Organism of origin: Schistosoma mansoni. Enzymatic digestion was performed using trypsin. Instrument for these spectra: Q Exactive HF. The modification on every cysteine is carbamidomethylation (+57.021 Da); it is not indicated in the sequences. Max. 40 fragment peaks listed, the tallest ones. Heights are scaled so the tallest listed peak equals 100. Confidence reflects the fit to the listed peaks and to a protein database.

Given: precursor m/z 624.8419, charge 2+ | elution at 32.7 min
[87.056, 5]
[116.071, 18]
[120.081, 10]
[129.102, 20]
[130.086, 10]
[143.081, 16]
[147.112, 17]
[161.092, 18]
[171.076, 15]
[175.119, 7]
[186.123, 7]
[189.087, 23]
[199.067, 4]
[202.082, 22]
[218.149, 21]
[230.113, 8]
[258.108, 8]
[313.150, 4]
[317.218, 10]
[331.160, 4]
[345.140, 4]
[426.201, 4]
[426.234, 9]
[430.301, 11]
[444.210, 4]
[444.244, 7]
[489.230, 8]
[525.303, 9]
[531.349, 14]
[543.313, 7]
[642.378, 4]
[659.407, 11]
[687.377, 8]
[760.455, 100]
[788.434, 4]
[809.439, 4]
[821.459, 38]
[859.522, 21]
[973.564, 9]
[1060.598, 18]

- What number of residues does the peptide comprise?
  12 residues.

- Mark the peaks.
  [(147.112, "y1"), (218.149, "y2"), (317.218, "y3"), (430.301, "y4"), (531.349, "y5"), (659.407, "y6"), (760.455, "y7"), (859.522, "y8"), (973.564, "y9"), (1060.598, "y10"), (189.087, "b2"), (489.230, "b5"), (129.102, "y1-H2O"), (130.086, "y1-NH3"), (642.378, "y6-NH3"), (171.076, "b2-H2O"), (258.108, "b3-H2O"), (161.092, "a2"), (202.082, "int. SN"), (230.113, "int. TQ"), (313.150, "int. TQT-H2O"), (331.160, "int. TQT"), (444.244, "int. TQTL"), (87.056, "immonium N")]

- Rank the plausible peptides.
  STSNVTQTLVAK (confidence 99%)

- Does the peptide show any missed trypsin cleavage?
  It has none.

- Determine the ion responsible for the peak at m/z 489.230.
  The signal at m/z 489.230 is annotated b5: the first 5 residues (STSNV), charge 1+.

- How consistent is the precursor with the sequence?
  The calculated m/z is 624.8433, so the error is -2.3 ppm.

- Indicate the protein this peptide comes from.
  LIM zinc-binding domain-containing protein (A0A5K4ESK2), residues 552 to 563; the same sequence is also encoded elsewhere (other genes: 4).